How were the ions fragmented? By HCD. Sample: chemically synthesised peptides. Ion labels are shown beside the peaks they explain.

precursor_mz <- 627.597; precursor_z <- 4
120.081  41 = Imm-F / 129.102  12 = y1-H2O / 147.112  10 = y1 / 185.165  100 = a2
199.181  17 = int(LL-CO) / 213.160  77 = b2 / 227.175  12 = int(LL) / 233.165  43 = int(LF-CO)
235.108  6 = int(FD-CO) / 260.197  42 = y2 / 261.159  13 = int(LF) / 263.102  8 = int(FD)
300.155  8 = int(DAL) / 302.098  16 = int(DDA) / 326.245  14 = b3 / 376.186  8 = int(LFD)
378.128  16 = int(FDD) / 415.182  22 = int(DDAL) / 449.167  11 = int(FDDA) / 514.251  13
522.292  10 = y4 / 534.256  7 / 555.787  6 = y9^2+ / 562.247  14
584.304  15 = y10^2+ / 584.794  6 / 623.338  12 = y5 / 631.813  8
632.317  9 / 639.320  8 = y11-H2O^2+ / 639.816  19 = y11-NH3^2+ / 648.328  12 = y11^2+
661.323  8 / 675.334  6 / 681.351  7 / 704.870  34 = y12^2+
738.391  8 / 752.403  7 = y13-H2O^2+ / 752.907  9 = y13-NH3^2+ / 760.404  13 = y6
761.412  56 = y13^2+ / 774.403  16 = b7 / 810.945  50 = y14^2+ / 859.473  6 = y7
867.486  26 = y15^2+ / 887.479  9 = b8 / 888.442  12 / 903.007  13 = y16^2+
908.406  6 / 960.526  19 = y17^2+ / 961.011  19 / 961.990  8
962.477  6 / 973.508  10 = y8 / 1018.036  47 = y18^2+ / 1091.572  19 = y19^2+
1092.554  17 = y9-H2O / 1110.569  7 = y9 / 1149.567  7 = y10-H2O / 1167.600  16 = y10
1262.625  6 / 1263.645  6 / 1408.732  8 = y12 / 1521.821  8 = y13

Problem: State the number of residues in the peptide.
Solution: It has 22 residues.

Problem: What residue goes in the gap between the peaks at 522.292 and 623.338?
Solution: Gap: 101.046 | Match: threonine (T) | Residue mass: 101.048

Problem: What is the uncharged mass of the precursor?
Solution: 2506.359 Da, where the mass equals 4 times (m/z − 1.00728).

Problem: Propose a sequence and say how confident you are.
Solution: VLLFDDALVLLQGHNVHTFDLK (99%)

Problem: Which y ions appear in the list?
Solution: y1, y2, y4, y5, y6, y7, y8, y9, y10, y11, y12, y13, y14, y15, y16, y17, y18 and y19.

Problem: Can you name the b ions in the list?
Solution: b2, b3, b7 and b8.

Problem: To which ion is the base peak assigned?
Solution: m/z 185.165 is due to a2, that is, the first 2 residues (VL), charge 1+, minus CO.